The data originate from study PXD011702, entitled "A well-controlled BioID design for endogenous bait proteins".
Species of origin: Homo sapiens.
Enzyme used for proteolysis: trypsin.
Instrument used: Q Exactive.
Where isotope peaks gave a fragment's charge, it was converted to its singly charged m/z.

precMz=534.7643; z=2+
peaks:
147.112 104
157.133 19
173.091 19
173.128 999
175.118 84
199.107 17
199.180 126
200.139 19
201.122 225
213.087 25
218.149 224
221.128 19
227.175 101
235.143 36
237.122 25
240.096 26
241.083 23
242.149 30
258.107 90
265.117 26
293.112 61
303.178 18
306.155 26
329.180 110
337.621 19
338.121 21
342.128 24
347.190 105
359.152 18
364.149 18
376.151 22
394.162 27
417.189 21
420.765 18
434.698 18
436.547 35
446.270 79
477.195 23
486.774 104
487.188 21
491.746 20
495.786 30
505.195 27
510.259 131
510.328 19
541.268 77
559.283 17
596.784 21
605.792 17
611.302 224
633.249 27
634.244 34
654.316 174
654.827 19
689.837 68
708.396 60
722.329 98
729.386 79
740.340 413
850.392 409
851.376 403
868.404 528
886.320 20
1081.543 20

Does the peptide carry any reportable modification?
Negative.

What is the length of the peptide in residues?
9 residues in total.

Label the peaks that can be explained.
147.112 is y1 +K, 218.149 is y2 +A, 347.190 is y3 +E, 510.259 is y4 +Y, 611.302 is y5 +T, 306.155 is y5^2, 740.340 is y6 +E, 868.404 is y7 +Q, 434.698 is y7^2, 201.122 is b2 +SL, 329.180 is b3 +Q, 722.329 is b6 +ETY, 851.376 is b7 +E, 200.139 is y2-H2O, 850.392 is y7-H2O, 541.268 is b5-H2O, 173.128 is a2, 237.122 is int. TY-CO, 240.096 is int. QE-H2O, 242.149 is int. LQ, 258.107 is int. QE, 265.117 is int. TY, 293.112 is int. YE, 359.152 is int. QET, 364.149 is int. YEA, 376.151 is int. ETY-H2O, 394.162 is int. ETY

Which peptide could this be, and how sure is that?
SLQETYEAK
ID confidence: confident, 99%
Other candidates: none

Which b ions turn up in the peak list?
b2, b3, b6 and b7.

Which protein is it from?
Septin-6 (SEPTIN6, Q14141), residues 319 to 327 (shared; other genes: 2).

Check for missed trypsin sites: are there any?
Zero.